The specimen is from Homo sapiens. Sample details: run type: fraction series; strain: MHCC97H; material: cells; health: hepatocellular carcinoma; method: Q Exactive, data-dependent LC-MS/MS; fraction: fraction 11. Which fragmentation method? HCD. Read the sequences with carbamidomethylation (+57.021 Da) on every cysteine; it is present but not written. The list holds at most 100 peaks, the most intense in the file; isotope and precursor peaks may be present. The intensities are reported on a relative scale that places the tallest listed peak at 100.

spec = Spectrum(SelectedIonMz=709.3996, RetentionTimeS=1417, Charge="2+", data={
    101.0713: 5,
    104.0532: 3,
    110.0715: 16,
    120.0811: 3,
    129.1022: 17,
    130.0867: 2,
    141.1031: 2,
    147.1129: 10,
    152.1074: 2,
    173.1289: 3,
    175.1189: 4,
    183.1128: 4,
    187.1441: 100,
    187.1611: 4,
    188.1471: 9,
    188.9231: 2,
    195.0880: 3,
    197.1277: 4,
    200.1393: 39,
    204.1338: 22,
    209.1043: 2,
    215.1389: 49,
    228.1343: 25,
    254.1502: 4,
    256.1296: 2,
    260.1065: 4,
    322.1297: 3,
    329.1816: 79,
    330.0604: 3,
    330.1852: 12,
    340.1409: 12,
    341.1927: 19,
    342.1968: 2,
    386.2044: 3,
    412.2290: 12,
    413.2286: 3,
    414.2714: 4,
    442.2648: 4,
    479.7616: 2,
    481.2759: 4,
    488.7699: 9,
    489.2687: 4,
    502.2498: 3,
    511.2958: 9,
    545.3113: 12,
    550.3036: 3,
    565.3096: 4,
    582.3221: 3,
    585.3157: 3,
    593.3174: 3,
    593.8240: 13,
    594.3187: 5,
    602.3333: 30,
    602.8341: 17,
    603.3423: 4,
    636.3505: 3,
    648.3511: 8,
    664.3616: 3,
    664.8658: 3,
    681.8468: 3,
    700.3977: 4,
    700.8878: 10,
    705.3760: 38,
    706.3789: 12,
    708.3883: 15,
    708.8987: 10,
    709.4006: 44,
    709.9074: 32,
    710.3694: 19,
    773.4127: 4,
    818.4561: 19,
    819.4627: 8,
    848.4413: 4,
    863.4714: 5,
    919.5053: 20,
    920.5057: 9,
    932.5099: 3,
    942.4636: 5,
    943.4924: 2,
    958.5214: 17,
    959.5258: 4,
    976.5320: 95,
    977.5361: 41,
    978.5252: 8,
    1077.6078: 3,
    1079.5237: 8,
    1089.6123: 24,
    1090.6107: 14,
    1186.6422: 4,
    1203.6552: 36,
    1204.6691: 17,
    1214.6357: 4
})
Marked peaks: 147.11 y1, 204.13 y2, 341.19 y3, 412.23 y4, 511.30 y5, 648.35 y6, 705.38 y7, 818.46 y8, 919.51 y9, 976.53 y10, 488.77 y10 2+, 1089.61 y11, 545.31 y11 2+, 1203.66 y12, 602.33 y12 2+, 215.14 b2, 329.18 b3, 442.26 b4, 1077.61 b11, 636.35 b13 2+, 129.10 y1-H2O, 130.09 y1-NH3, 958.52 y10-H2O, 479.76 y10-H2O 2+, 1186.64 y12-NH3, 593.82 y12-NH3 2+, 197.13 b2-H2O, 481.28 b5-H2O, 582.32 b6-H2O, 187.14 a2, 414.27 a4, 700.40 parent-H2O 2+, 700.89 parent-NH3 2+, 709.40 parent 2+, 195.09 int. GH, 200.14 int. IN-CO, 209.10 int. AH, 228.13 int. IN, 386.20 int. NIGT, 110.07 imm. H, 188.15 a2 13C, 330.19 b3 13C, 342.20 y3 13C, 413.23 y4 13C, 489.27 y10 2+ 13C, 602.83 y12 2+ 13C, 706.38 y7 13C, 709.91 parent 2+ 13C, 819.46 y8 13C, 920.51 y9 13C, 959.53 y10-H2O 13C, 977.54 y10 13C, 1090.61 y11 13C, 1204.67 y12 13C
What it could be:
#1 TINIGTIGHVAHGK, high, 99%
Modifications: none | Elemental formula: C62H104N20O18 | Bonds covered: 12 of 13 | Order not fixed by the main ion series: T1-I2